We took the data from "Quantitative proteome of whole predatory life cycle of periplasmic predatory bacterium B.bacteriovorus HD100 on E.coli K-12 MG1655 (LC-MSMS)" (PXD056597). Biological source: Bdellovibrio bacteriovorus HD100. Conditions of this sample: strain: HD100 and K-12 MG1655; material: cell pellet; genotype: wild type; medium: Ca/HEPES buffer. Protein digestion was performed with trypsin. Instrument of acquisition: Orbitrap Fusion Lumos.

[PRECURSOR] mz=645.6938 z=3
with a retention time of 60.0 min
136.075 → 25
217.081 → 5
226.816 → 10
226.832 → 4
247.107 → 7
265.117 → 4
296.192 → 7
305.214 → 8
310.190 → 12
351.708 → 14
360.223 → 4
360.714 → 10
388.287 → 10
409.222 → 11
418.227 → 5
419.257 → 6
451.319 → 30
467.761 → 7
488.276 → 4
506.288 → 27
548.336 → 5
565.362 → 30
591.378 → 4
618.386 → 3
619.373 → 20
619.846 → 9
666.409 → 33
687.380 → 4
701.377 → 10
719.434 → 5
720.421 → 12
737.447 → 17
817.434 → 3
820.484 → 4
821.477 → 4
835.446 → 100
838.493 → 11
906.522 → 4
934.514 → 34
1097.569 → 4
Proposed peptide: [+304.2071]-NSLTDVYTATNK[+304.2071]
How sure: 99%
Modified residues: a TMTpro tag on the N-terminus and a TMTpro tag on K12
Mass error: -0.5 ppm
Backbone bonds with an ion: 11 of 11
Protein match: Uncharacterized protein (Bd3772, Q6MGZ3)
Protein positions: 181-192
Measured neutral mass: 1934.060 Da
Order taken from the database: none
Annotated peaks:
451.32,y1
565.36,y2
666.41,y3
737.45,y4
838.49,y5
419.26,b1
506.29,b2
619.37,b3
720.42,b4
835.45,b5
934.51,b6
1097.57,b7
548.34,y2-NH3
719.43,y4-H2O
360.22,y4-H2O(2+)
360.71,y4-NH3(2+)
820.48,y5-H2O
488.28,b2-H2O
817.43,b5-H2O
591.38,a3
906.52,a6
217.08,int. TD
247.11,int. YT-H2O
265.12,int. YT
136.08,imm(Y)
305.21,whole tag